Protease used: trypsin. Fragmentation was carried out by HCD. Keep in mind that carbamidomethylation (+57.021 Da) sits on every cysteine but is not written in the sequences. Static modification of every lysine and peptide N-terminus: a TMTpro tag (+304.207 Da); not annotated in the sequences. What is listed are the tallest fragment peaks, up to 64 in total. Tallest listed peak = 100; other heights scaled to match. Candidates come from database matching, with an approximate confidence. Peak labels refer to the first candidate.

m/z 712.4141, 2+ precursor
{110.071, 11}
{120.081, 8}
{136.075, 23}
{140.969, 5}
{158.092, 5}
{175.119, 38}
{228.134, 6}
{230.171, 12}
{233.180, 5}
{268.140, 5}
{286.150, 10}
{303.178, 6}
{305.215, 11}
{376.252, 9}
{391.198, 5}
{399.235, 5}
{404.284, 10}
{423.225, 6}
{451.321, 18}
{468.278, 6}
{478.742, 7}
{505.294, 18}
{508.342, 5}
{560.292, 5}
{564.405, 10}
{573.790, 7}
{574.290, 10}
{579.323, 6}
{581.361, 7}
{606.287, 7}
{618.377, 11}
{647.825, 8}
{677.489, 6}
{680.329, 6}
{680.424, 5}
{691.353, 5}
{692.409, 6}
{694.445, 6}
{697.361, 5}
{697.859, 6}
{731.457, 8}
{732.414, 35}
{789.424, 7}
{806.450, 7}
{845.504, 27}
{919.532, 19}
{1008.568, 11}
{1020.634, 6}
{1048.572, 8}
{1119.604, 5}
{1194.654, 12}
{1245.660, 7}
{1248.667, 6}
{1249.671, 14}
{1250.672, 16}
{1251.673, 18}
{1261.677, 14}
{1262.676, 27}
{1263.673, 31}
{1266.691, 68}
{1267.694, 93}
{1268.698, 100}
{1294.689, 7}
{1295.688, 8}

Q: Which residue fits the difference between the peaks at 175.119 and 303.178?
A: The separation is 128.059, consistent with glutamine (Q) at residue mass 128.059.

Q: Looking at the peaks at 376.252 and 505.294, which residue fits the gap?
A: Spacing 129.042 -> glutamate (E), residue mass 129.043.

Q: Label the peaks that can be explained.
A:
ion	m/z
y1	175.12
y2	303.18
y4	579.32
y5	692.41
y6	806.45
y7	919.53
y8	1048.57
b1	376.25
b2	505.29
b3	618.38
b4	732.41
b5	845.50
b6	1008.57
y1-NH3	158.09
y2-NH3	286.15
y3-NH3	399.24
y6-NH3	789.42
internal NLY	391.20
Y immonium	136.08
tag ion	305.22

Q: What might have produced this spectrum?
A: AEINLYLQR (99%)

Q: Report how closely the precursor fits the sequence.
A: Theory gives m/z 712.4151; the error is then -1.3 ppm.

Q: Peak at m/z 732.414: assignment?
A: mz=732.414; ion=b4; description=the first 4 residues (AEIN), charge 1+